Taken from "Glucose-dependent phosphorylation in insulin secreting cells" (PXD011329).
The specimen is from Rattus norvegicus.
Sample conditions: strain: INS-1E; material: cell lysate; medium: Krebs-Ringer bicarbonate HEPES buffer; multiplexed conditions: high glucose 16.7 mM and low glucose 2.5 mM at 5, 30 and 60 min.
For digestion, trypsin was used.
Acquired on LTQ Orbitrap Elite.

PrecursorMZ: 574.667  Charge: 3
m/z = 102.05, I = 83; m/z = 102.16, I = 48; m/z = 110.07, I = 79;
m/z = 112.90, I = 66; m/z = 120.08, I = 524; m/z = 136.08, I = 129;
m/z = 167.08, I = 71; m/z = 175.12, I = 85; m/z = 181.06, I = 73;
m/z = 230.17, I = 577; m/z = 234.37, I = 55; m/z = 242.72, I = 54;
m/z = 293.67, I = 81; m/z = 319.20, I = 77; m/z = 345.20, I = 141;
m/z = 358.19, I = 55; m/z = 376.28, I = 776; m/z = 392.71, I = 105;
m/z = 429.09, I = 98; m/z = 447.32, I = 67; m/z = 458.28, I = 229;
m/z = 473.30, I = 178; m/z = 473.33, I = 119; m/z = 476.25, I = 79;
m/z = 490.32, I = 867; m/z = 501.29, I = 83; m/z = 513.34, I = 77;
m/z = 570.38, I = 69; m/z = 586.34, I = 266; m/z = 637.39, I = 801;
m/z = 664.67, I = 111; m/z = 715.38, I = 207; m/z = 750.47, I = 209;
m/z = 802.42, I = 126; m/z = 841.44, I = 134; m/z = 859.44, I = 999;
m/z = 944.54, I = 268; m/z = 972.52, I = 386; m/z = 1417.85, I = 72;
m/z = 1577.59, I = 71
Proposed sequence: (+229.16)-DLQESGLIFNK(+229.16) 0.99
Molecular formula: C72[13C]8H130N16[15N]2O23 | Calculated mass: 1720.9765 Da | Matched intensity: 74% | Bond coverage: 9 of 10 | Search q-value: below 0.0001 | Residues whose order the peaks leave open: S5-G6
Fragment ions:
m/z = 102.05, I = 83, label = immonium E; m/z = 102.16, I = 48, label = ?; m/z = 110.07, I = 79, label = ?;
m/z = 112.90, I = 66, label = ?; m/z = 120.08, I = 524, label = immonium F; m/z = 136.08, I = 129, label = ?;
m/z = 167.08, I = 71, label = ?; m/z = 175.12, I = 85, label = ?; m/z = 181.06, I = 73, label = ?;
m/z = 230.17, I = 577, label = intact tag; m/z = 234.37, I = 55, label = ?; m/z = 242.72, I = 54, label = ?;
m/z = 293.67, I = 81, label = ?; m/z = 319.20, I = 77, label = y3++; m/z = 345.20, I = 141, label = b1+;
m/z = 358.19, I = 55, label = ?; m/z = 376.28, I = 776, label = y1+; m/z = 392.71, I = 105, label = ?;
m/z = 429.09, I = 98, label = ?; m/z = 447.32, I = 67, label = ?; m/z = 458.28, I = 229, label = b2+;
m/z = 473.30, I = 178, label = y2-NH3+; m/z = 473.33, I = 119, label = ?; m/z = 476.25, I = 79, label = ?;
m/z = 490.32, I = 867, label = y2+; m/z = 501.29, I = 83, label = ?; m/z = 513.34, I = 77, label = ?;
m/z = 570.38, I = 69, label = ?; m/z = 586.34, I = 266, label = b3+; m/z = 637.39, I = 801, label = y3+;
m/z = 664.67, I = 111, label = ?; m/z = 715.38, I = 207, label = b4+; m/z = 750.47, I = 209, label = y4+;
m/z = 802.42, I = 126, label = ?; m/z = 841.44, I = 134, label = ?; m/z = 859.44, I = 999, label = b6+;
m/z = 944.54, I = 268, label = ?; m/z = 972.52, I = 386, label = b7+; m/z = 1417.85, I = 72, label = ?;
m/z = 1577.59, I = 71, label = ?